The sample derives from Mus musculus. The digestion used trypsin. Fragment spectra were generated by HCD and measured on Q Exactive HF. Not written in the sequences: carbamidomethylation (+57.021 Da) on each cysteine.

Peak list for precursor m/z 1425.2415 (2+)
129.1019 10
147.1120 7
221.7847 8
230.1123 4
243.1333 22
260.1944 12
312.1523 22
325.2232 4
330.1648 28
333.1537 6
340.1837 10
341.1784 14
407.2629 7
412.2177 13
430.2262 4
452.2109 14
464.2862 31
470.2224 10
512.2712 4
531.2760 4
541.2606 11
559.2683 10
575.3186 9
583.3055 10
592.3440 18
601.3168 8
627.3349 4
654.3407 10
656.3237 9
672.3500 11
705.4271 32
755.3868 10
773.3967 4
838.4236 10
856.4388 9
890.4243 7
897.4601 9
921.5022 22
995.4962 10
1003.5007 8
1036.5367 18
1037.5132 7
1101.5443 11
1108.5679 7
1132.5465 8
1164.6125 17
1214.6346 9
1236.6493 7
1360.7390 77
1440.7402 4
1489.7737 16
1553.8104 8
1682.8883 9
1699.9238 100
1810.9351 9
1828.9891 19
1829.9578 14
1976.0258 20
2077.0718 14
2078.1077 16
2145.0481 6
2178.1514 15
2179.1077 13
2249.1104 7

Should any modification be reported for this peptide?
No modification to report.

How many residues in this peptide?
Peptide length = 26 residues.

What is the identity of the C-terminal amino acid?
Residue: lysine (K).

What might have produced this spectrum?
LESLSAATTFEPLEPVKDTDIQGFLK [almost certain]

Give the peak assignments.
129.1019 -> y1-H2O; 147.1120 -> y1; 230.1123 -> SAA internal; 243.1333 -> b2; 260.1944 -> y2; 312.1523 -> b3-H2O; 325.2232 -> PVK internal; 330.1648 -> b3; 333.1537 -> QGF internal; 340.1837 -> EPL internal; 407.2629 -> y3; 464.2862 -> y4; 512.2712 -> b5-H2O; 575.3186 -> y5-NH3; 583.3055 -> b6-H2O; 592.3440 -> y5; 601.3168 -> b6; 654.3407 -> b7-H2O; 656.3237 -> PVKDTD internal; 672.3500 -> b7; 705.4271 -> y6; 755.3868 -> b8-H2O; 773.3967 -> b8; 856.4388 -> b9-H2O; 921.5022 -> y8; 1003.5007 -> b10-H2O; 1036.5367 -> y9; 1132.5465 -> b11-H2O; 1164.6125 -> y10; 1360.7390 -> y12; 1489.7737 -> y13; 1682.8883 -> y15-NH3; 1699.9238 -> y15; 1810.9351 -> y16-H2O; 1828.9891 -> y16; 1976.0258 -> y17; 2077.0718 -> y18; 2145.0481 -> b20; 2178.1514 -> y19

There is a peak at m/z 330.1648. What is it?
For m/z 330.1648, the assignment is b3: the first 3 residues (LES), charge 1+.

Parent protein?
Nuclear pore complex protein Nup93 (Nup93, Q8BJ71), residues 78 to 103.